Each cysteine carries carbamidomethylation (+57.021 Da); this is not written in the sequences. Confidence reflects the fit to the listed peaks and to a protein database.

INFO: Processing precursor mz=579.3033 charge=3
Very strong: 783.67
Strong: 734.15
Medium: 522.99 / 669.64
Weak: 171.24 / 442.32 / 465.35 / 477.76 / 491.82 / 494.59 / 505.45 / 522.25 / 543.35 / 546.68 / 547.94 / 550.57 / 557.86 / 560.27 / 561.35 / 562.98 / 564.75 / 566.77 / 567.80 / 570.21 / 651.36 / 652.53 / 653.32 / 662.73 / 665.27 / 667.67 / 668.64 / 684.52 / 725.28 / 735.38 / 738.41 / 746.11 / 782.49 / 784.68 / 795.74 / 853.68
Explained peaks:
- 783.67: y13(2+)
- 734.15: y12(2+)
- 522.99: y13(3+)
- 669.64: y11(2+)
- 651.36: y5
- 795.74: b14(2+)
- 782.49: y6
- 746.11: b13(2+)
- 547.94: y9(2+)
- 652.53: y5 iso1
Putative peptide: GLVENELKAMEEFVK
Reliability: 0.99
Elemental formula: C77H126N18O25S | Monoisotopic mass: 1734.8862 Da | Precursor mass error: +1.1 ppm | Intensity explained: 75% | Bond coverage: 8 of 14 | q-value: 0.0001 | Stretches of unproven order: G1-L2, N5-E6, L7-A9, E11-F13

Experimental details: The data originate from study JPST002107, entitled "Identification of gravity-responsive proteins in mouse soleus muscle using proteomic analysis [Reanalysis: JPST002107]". organism=Mus musculus. Protease: trypsin. Peptides were fragmented with CID and the spectra were recorded on LTQ Orbitrap Elite. Fragment m/z values are accurate only to about 0.5.